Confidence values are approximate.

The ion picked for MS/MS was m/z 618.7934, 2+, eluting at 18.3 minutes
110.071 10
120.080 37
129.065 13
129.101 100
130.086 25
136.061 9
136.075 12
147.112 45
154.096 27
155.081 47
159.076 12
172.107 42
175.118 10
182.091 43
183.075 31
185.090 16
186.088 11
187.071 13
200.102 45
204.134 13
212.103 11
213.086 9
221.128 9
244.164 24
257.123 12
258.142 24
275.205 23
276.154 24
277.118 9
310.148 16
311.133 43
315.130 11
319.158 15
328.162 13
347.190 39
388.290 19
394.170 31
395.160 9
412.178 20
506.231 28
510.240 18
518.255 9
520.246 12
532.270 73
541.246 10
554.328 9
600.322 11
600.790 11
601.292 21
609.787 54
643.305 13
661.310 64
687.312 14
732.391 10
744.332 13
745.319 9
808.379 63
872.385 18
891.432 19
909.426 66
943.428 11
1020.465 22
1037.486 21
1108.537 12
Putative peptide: QAQTFEGQAEK
Estimated confidence: firm, 99%
Close rivals: nothing close
Calculated monoisotopic mass: 1235.5782 Da; Mass error: -4.8 ppm; Share of listed intensity explained: 69%; Order not shown by the fragments: Q1-A2, G7-Q8
Fragment ions: y1 147.112, y2 276.154, y3 347.190, y5 532.270, y6 661.310, y7 808.379, y8 909.426, y9 1037.486, b2 200.102, b3 328.162, y1-H2O 129.101, y1-NH3 130.086, y2-H2O 258.142, y6-H2O 643.305, y9-NH3 1020.465, y9-H2O 2+ 510.240, b2-H2O 182.091, b2-NH3 183.075, b3-H2O 310.148, b3-NH3 311.133, b4-NH3 412.178, b6-H2O 687.312, b7-H2O 744.332, b8-H2O 872.385, b9-H2O 943.428, a2 172.107, p-H2O 2+ 609.787, EG-CO internal 159.076, GQ internal 186.088, EG internal 187.071, GQA internal 257.123, FE internal 277.118, EGQ internal 315.130, imm F 120.080

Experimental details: Digestion protease: trypsin. Setup: Orbitrap Exploris 480, HCD.